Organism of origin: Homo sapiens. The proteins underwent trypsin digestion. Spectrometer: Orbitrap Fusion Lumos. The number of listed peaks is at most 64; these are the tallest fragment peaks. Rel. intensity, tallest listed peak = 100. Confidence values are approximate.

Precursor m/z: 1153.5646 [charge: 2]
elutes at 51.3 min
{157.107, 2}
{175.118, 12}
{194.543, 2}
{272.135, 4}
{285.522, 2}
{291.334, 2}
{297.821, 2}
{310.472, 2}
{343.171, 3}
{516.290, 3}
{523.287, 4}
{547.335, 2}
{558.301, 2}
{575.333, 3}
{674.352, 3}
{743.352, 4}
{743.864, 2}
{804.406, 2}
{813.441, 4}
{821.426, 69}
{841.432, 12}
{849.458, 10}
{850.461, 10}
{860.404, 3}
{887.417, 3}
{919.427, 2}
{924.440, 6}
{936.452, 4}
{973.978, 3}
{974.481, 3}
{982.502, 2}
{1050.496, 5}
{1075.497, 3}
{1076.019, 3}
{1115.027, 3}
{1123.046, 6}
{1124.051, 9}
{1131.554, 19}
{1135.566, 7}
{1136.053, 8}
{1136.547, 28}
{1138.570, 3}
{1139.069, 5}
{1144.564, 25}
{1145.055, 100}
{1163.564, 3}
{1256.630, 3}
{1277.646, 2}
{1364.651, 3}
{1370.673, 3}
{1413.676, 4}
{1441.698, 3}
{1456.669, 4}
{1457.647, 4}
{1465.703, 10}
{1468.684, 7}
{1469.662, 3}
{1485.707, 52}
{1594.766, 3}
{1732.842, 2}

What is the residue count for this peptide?
Residue count: 21.

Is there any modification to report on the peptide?
Negative.

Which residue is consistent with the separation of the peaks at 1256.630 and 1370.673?
Delta = 114.043; match: asparagine (N) (residue mass 114.043).

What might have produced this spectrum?
RLTGFHETSNINDFSAGVANR
How sure: 0.99

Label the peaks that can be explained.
{"y1": 175.118, "y5": 516.290, "y7": 674.352, "y8": 821.426, "y9": 936.452, "y10": 1050.496, "y11": 1163.564, "y12": 1277.646, "y13": 1364.651, "y14": 1465.703, "y15": 1594.766, "y20²⁺": 1075.497, "b5": 575.333, "b7": 841.432, "b11": 1256.630, "b12": 1370.673, "b13": 1485.707, "b13²⁺": 743.352, "b15²⁺": 860.404, "b17²⁺": 924.440, "b18²⁺": 973.978, "y1-H2O": 157.107, "y2-NH3": 272.135, "y3-NH3": 343.171, "y8-NH3": 804.406, "y9-NH3": 919.427, "b5-NH3": 558.301, "b13-NH3": 1468.684, "b16-NH3²⁺": 887.417, "a5": 547.335, "a7": 813.441, "precursor-H2O²⁺": 1144.564, "precursor-NH3²⁺": 1145.055, "b18²⁺ 13C": 974.481}

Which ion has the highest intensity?
m/z 1145.055 is precursor-NH3²⁺: the whole peptide after loss of ammonia.

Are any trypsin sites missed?
Total missed: 1 (after R1).